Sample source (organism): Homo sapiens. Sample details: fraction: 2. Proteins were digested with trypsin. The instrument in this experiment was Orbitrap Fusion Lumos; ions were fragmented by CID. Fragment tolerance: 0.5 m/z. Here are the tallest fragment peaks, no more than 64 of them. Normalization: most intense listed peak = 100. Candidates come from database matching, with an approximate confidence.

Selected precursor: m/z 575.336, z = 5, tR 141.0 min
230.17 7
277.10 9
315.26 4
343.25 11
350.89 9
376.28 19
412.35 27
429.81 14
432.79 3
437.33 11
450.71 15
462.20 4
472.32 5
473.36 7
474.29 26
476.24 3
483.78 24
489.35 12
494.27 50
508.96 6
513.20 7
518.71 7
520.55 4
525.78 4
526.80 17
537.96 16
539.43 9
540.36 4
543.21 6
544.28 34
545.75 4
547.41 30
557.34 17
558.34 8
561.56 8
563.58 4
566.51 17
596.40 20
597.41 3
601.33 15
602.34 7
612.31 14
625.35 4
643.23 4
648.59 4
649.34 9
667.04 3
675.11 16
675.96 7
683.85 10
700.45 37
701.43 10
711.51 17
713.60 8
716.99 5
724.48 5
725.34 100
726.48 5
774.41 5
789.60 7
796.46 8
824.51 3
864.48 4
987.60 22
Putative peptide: [+229.1629]-IEEVPELPLVVEDK[+229.1629]VEGYK[+229.1629] (confidence 0.99)
Modifications: a TMT 6/10/11-plex tag on the N-terminus, a TMT 6/10/11-plex tag on K14 and a TMT 6/10/11-plex tag on K19
Bond coverage: 13 of 18
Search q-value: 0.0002
Taxon: Homo sapiens
Annotated peaks: 315.26 -> a(1)+, 343.25 -> b(1)+, 350.89 -> b(4)++, 376.28 -> y(1)+, 472.32 -> b(2)+, 539.43 -> y(2)+, 540.36 -> y(2)+ M+1, 596.40 -> y(3)+, 597.41 -> y(3)+ M+1, 601.33 -> b(3)+, 602.34 -> b(3)+ M+1, 612.31 -> y(12)+++, 625.35 -> b(9)++, 675.11 -> b(10)++, 700.45 -> b(4)+, 701.43 -> b(4)+ M+1, 724.48 -> b(11)++, 725.34 -> y(4)+, 726.48 -> y(4)+ M+1, 824.51 -> y(5)+